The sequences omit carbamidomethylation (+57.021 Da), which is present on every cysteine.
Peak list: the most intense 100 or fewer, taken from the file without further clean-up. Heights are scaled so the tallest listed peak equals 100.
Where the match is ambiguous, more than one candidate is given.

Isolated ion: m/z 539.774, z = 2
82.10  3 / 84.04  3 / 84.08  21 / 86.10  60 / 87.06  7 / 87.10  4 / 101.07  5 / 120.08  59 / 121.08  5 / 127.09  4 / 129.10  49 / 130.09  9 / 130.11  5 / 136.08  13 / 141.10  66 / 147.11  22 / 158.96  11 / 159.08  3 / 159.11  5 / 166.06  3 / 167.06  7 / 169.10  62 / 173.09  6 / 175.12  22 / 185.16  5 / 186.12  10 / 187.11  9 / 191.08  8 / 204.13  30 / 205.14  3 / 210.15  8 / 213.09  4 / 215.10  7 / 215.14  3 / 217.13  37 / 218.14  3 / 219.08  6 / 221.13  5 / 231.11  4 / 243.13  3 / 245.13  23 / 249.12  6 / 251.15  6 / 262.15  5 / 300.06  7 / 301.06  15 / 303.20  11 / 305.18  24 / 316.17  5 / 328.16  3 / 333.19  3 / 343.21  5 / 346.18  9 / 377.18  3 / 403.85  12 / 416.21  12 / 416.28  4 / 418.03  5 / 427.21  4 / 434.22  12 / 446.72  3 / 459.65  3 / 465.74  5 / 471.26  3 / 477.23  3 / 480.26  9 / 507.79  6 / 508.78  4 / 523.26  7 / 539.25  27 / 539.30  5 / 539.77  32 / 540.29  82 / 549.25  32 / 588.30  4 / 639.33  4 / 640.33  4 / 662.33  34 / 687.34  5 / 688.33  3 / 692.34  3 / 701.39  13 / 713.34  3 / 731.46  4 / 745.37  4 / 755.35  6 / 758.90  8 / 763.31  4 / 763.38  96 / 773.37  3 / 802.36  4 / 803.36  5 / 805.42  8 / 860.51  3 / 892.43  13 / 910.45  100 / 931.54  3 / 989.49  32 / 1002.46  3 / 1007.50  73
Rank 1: APFTLDETGK
Chance of being right: 0.99
PTMs: none; Chemical formula: C48H75N11O17; Calculated mass: 1077.5342 Da; Bond coverage: 9 of 9; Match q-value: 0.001; Species: Candidatus Nitrosocaldus; Neutral mass: 1077.533 Da; Peptide ends: one end was not made by the enzyme
Assignments: y8 910.45 | y7 763.38 | y9 1007.50 | a2 141.10 | b2 169.10 | immonium L/I 86.10 | immonium F 120.08 | y1-H2O 129.10 | internal PF-CO 217.13 | y6 662.33 | y9-H2O 989.49 | y5 549.25 | y2 204.13 | y3 305.18 | internal PF 245.13 | y1 147.11 | immonium K-NH3 84.08 | y8-H2O 892.43 | y4-H2O 416.21 | y4 434.22 | y2-H2O 186.12 | internal PFT 346.18 | y2-NH3 187.11 | y1-NH3 130.09 | internal FT 249.12 | b3 316.17 | internal FT-CO 221.13 | immonium F M+1 121.08 | y1-H2O M+1 130.11 | immonium L/I M+1 87.10 | y7-H2O 745.37 | internal FT-H2O 231.11 | internal FTLD 477.23 | internal PF-CO M+1 218.14 | y2 M+1 205.14 | internal PFT-H2O 328.16 | immonium E-H2O 84.04 | y8-H2O^2 446.72 | internal TL 215.14 | internal TG 159.08

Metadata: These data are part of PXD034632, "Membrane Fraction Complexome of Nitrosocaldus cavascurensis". Biological source: Candidatus Nitrosocaldus cavascurensis. Conditions of this sample: material: cell membrane fraction; medium: freshwater medium with 1 mM ammonium chloride and 1 mM pyruvate; setting: bioreactor batch culture at 68 °C, pH 7.0; extract: n-dodecyl-beta-D-maltoside solubilized membrane proteins, blue-native PAGE gel bands. The protease here was trypsin. The mass spectrometer used for acquisition was Q Exactive HF. The peak lists were processed by MaxQuant, which moves fragments of known charge to their 1+ m/z.